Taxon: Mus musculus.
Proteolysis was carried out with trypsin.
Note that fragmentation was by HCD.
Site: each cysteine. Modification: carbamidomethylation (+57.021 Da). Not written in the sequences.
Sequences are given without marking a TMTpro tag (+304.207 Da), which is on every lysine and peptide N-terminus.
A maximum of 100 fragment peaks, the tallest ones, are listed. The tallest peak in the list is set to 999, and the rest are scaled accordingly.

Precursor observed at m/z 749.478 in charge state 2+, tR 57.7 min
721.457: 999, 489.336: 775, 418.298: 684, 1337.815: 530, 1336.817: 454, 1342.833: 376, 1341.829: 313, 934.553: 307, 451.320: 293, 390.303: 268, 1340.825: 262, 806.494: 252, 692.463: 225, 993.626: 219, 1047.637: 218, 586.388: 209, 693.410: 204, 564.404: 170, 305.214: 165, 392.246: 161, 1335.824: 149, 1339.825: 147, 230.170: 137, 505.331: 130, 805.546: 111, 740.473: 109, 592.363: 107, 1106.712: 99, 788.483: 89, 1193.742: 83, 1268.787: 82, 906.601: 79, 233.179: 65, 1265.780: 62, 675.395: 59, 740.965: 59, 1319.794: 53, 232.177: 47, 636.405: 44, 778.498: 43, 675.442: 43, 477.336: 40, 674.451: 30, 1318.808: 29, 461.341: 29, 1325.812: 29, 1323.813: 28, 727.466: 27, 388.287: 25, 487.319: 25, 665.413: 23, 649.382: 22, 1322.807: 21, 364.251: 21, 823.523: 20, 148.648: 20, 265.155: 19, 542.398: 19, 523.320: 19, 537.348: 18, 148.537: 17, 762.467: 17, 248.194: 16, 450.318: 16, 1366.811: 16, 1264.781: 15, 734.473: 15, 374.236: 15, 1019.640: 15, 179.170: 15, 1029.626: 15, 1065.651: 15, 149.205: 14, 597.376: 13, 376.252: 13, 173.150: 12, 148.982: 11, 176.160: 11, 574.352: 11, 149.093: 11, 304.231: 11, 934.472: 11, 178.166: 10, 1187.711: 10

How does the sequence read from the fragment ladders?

A precursor at m/z 749.478 with charge 2+ means a neutral mass of 1496.941 Da.

y-ion series, C-terminus onward, starting at 19.018 (water plus a proton):
y1 451.320: +432.302 = K(+304.21)
y2 564.404: +113.084 = L/I
y3 692.463: +128.059 = Q
y4 805.546: +113.083 = L/I
y5 906.601: +101.055 = T
y6 993.626: +87.025 = S
y7 1106.712: +113.086 = L/I
From the final y ion to the whole peptide (MH+): 391.24 = S with the terminal +304.21

b ions, from the N-terminus, starting at a proton (1.007):
b1 392.246: +391.239 = S with the terminal +304.21
b2 505.331: +113.085 = L/I
b3 592.363: +87.032 = S
b4 693.410: +101.047 = T
b5 806.494: +113.084 = L/I
b6 934.553: +128.059 = Q
b7 1047.637: +113.084 = L/I
Remainder from the last b ion to MH+ minus water: 432.30 = K(+304.21)

matched_peptide = SISTIQLK; calculated_mass = 1496.942 Da. The mass differences alone cannot distinguish L from I.

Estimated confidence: near certain, 99%
Peak assignments: tag ion at 305.214, a1 at 364.251, b1 at 392.246, y1 at 451.320, a2 at 477.336, b2-18 at 487.319, b2 at 505.331, y2 at 564.404, b3-18 at 574.352, b3 at 592.363, a4 at 665.413, y3-18 at 674.451, b4-18 at 675.395, y3-17 at 675.442, y3 at 692.463, b4 at 693.410, parent-18^2+ at 740.473, parent-17^2+ at 740.965, a5 at 778.498, b5-18 at 788.483, y4 at 805.546, b5 at 806.494, y5 at 906.601, b6 at 934.553, y6 at 993.626, a7 at 1019.640, b7-18 at 1029.626, b7 at 1047.637, y7 at 1106.712